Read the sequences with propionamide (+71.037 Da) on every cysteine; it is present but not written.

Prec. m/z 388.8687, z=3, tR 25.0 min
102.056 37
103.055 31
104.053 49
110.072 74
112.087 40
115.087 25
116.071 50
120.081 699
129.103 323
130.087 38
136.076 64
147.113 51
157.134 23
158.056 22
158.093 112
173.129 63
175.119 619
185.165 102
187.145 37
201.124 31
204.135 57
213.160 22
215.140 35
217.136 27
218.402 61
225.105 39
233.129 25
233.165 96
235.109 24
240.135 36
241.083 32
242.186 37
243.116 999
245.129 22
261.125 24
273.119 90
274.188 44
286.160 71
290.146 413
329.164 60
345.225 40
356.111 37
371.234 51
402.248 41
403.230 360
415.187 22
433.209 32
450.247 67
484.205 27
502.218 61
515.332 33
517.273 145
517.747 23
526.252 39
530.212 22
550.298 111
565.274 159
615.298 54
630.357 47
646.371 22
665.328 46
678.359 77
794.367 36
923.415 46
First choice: IKEEDFIDR
P(correct): 0.99
Elemental formula: C51H81N13O18
Mass error: +1.7 ppm
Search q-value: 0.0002
Assigned peaks: 175.12 y1 +R; 290.15 y2 +D; 403.23 y3 +I; 550.30 y4 +F; 665.33 y5 +D; 794.37 y6 +E; 923.42 y7 +E; 526.25 y8++ +K; 242.19 b2 +IK; 371.23 b3 +E; 615.30 b5 +ED; 158.09 y1-NH3; 273.12 y2-NH3; 517.75 y8-NH3++; 502.22 KEED internal; 102.06 imm. E; 112.09 imm. R-NH3; 120.08 imm. F

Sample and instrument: Proteolysis was carried out with trypsin. What were the spectra measured on? Q Exactive.